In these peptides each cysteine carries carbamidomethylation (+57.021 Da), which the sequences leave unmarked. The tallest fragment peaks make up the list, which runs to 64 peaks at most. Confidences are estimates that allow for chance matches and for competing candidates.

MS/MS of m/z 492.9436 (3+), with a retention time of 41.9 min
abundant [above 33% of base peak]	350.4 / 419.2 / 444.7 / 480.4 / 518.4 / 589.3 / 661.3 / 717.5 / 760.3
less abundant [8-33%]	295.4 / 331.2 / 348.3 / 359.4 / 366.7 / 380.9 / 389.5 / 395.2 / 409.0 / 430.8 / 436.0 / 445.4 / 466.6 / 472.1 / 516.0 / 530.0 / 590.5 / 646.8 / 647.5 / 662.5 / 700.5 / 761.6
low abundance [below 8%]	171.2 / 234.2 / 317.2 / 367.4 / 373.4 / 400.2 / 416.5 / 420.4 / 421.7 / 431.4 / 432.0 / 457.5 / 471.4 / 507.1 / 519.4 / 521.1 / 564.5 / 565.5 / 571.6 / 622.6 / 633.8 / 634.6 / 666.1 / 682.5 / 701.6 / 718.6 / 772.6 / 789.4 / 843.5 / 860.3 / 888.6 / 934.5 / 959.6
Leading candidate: PIHELAVQAVANSK
Confidence: confident, 99%
Not ruled out: n/a
Precursor mass error: -0.4 ppm
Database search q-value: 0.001
Observed mass: 1475.809 Da
Residues whose order the peaks leave open: P1-I2, H3-A6, A11-N12
Peak identities:
* 234.2 = y2
* 419.2 = y4
* 518.4 = y5
* 589.3 = y6
* 295.4 = y6++
* 717.5 = y7
* 359.4 = y7++
* 409.0 = y8++
* 633.8 = y12++
* 661.3 = b6
* 760.3 = b7
* 380.9 = b7++
* 888.6 = b8
* 959.6 = b9
* 480.4 = b9++
* 530.0 = b10++
* 622.6 = b12++
* 666.1 = b13++
* 700.5 = y7-NH3
* 350.4 = y7-H2O++
* 331.2 = y3-NH3 or b6++
* 348.3 = y3 or b3
* 436.0 = b8-H2O++ or y9-NH3++
* 444.7 = b8++ or y9++
* 420.4 = y4 M+1
* 519.4 = y5 M+1
* 662.5 = b6 M+1
* 701.6 = y7-NH3 M+1
* 718.6 = y7 M+1

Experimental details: Sample: Oncorhynchus mykiss. Eggs bead-pulverized in 1% SDS; 100 µg protein run briefly into SDS-PAGE, lanes cut, reduced, alkylated, trypsin in-gel digested; nanoLC C18 60 min gradient, Orbitrap top-4 data-dependent acquisition. The sample: material: egg; extract: 1% SDS lysate, in-gel trypsin digest. Digestion was done with trypsin. For these measurements the instrument was LTQ Orbitrap Elite and fragmentation was done by CID. Fragments were measured at unit resolution, so match them within 0.5 m/z.